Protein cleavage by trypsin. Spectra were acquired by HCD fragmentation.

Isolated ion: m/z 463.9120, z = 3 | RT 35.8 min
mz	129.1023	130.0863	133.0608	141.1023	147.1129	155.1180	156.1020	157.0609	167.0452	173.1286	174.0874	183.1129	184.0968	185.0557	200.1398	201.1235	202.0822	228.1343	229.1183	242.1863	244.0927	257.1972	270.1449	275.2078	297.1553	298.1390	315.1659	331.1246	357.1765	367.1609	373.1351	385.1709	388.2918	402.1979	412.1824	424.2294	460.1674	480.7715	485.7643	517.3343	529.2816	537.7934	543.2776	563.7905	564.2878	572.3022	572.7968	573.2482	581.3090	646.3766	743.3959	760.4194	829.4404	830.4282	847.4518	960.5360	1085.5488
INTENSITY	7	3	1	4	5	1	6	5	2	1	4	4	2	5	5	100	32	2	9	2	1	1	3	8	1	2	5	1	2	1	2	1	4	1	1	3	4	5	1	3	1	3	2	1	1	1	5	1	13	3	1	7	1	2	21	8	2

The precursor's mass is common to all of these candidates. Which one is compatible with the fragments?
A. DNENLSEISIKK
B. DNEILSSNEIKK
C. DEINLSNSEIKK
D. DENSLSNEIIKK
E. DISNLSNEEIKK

Option: E; peptide: DISNLSNEEIKK. Match counts for b and y ions: 3 for A, 4 for B, 4 for C, 3 for D and 14 for E.

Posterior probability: 0.99
Labelled peaks: 129.1023 y1-H2O, 130.0863 y1-NH3, 147.1129 y1, 174.0874 int. SN-CO, 200.1398 int. NL-CO, 201.1235 a2, 202.0822 int. SN, 228.1343 int. NL, 229.1183 b2, 242.1863 int. IK, 244.0927 int. NE, 257.1972 y2-H2O, 275.2078 y2, 297.1553 int. ISN-H2O, 298.1390 b3-H2O, 315.1659 int. ISN, 331.1246 int. SNE, 373.1351 int. NEE, 388.2918 y3, 402.1979 int. SNLS, 412.1824 b4-H2O, 424.2294 y7++, 460.1674 int. SNEE, 480.7715 y8++, 517.3343 y4, 529.2816 y9-NH3++, 537.7934 y9++, 543.2776 b5, 572.3022 y10-H2O++, 572.7968 y10-NH3++, 581.3090 y10++, 646.3766 y5, 743.3959 y6-NH3, 760.4194 y6, 829.4404 y7-H2O, 830.4282 y7-NH3, 847.4518 y7, 960.5360 y8